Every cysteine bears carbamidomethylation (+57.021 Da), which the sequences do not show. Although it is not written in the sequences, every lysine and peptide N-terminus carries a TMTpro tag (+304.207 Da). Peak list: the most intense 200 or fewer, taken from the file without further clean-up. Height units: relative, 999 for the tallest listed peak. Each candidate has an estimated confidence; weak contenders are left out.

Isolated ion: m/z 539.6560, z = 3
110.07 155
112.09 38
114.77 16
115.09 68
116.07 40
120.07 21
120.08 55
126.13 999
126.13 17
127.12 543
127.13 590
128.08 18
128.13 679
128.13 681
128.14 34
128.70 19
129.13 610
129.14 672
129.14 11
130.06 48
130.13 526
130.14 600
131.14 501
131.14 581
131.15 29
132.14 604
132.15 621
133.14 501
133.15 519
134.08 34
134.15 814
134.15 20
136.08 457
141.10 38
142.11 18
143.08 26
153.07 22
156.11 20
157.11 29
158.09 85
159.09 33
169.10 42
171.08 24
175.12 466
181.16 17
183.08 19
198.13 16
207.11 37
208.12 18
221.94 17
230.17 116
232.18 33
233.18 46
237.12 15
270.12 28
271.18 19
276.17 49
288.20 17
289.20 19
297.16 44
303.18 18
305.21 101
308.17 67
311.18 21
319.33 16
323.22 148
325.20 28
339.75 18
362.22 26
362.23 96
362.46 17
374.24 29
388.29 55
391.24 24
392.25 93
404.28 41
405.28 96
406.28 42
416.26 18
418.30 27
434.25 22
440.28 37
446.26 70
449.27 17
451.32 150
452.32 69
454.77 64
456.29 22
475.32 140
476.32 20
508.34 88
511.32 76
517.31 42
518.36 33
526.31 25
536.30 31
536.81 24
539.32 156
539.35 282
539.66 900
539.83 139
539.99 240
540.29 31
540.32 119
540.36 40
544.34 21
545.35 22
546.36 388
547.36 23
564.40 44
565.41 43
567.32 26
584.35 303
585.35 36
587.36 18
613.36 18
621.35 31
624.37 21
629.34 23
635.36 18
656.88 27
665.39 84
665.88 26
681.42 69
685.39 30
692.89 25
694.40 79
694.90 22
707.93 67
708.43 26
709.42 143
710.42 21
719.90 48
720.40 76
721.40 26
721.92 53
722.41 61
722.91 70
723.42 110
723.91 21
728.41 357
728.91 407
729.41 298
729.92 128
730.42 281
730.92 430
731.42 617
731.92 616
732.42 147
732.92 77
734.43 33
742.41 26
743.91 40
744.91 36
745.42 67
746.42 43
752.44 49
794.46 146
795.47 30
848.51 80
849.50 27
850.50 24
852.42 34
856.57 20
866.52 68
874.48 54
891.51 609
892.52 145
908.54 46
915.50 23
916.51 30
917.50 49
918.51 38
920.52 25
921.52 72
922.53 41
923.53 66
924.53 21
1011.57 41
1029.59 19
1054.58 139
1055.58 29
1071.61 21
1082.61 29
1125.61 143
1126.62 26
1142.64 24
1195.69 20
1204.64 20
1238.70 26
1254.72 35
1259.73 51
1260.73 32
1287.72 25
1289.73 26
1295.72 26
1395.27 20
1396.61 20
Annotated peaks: immonium R-NH3 = 112.09, tag reporter = 126.13, tag reporter = 126.13, tag reporter = 127.12, tag reporter = 127.13, tag reporter = 128.13, tag reporter = 128.13, tag reporter = 128.14, tag reporter = 129.13, tag reporter = 129.14, tag reporter = 129.14, tag reporter = 130.13, tag reporter = 130.14, tag reporter = 131.14, tag reporter = 131.14, tag reporter = 131.15, tag reporter = 132.14, tag reporter = 132.15, tag reporter = 133.14, tag reporter = 133.15, tag reporter = 134.15, tag reporter = 134.15, immonium Y = 136.08, internal-PA-CO = 141.10, y1-H2O = 157.11, y1-NH3 = 158.09, internal-PA = 169.10, y1 = 175.12, y2-NH3 = 271.18, y2 = 288.20, internal-PAQ = 297.16, intact tag = 305.21, internal-PAR = 325.20, y6-NH3(2+) = 362.22, b1 = 362.23, y3 = 416.26, y8-NH3(2+) = 446.26, y8(2+) = 454.77, b2 = 475.32, b2 isotope = 476.32, b7(2+) = 517.31, a3 = 518.36, y9(2+) = 536.30, y9(2+) isotope = 536.81, precursor(3+) = 539.66, precursor(3+) isotope = 539.99, precursor(3+) 2nd isotope = 540.32, b3 = 546.36, b3 isotope = 547.36, y5-NH3 = 567.32, y5 = 584.35, y5 isotope = 585.35, internal-PARPAQ = 621.35, b10(2+) = 665.39, b10(2+) isotope = 665.88, a4 = 681.42, b4 = 709.42, b4 isotope = 710.42, b11(2+) = 721.92, y6-NH3 = 723.42, y7-NH3 = 794.46, y7-NH3 isotope = 795.47, y8-NH3 = 891.51, y8-NH3 isotope = 892.52, y8 = 908.54, y9-NH3 = 1054.58, y9-NH3 isotope = 1055.58, y9 = 1071.61, y10-NH3 = 1125.61, y10-NH3 isotope = 1126.62, y10 = 1142.64, y11-NH3 = 1238.70
Call: GLAYPARPAQLR
ID confidence: very high
Mods: only the fixed ones; Calculated mass: 1615.9483 Da; Mass error: -1.3 ppm; Intensity explained: 66%; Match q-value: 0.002; Organism: Homo sapiens; Observed mass: 1615.946 Da; Residues whose order the peaks leave open: P5-R7, P8-A9

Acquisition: The sample was sourced from Homo sapiens. Enzyme used for proteolysis: trypsin. Recorded with HCD fragmentation (instrument: Orbitrap Exploris 480).